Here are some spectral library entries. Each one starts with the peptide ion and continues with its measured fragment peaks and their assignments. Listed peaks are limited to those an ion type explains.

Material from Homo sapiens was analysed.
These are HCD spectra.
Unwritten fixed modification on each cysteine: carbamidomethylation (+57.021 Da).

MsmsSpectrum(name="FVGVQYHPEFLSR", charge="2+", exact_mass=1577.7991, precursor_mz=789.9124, moz=[110.072, 120.082, 129.103, 136.077, 157.099, 175.120, 201.125, 219.151, 247.146, 285.159, 304.168, 375.242, 403.235, 443.239, 448.221, 522.308, 531.290, 579.791, 580.278, 588.788, 638.335, 666.845, 716.376, 748.403, 780.911, 781.402, 803.427, 831.418, 885.465, 1030.504, 1031.501, 1048.530, 1158.560, 1159.556, 1176.586, 1332.689], i=[3, 22, 14, 12, 3, 12, 3, 39, 21, 14, 35, 27, 5, 17, 4, 6, 4, 4, 4, 5, 5, 52, 15, 100, 4, 13, 14, 19, 65, 13, 13, 48, 5, 5, 44, 20], ion=["imm. H", "imm. F", "internal-VG-CO", "imm. Y", "internal-VG", "y1", "internal-LS", "a2", "b2", "internal-GVQ", "b3", "y3", "b4", "y7²⁺", "internal-GVQY", "y4", "b5", "y9-H2O²⁺", "y9-NH3²⁺", "y9²⁺", "y10²⁺", "y11²⁺", "y12²⁺", "y6", "prec-H2O²⁺", "prec-NH3²⁺", "a7", "b7", "y7", "y8-H2O", "y8-NH3", "y8", "y9-H2O", "y9-NH3", "y9", "y11"])
Chance of being right: 99%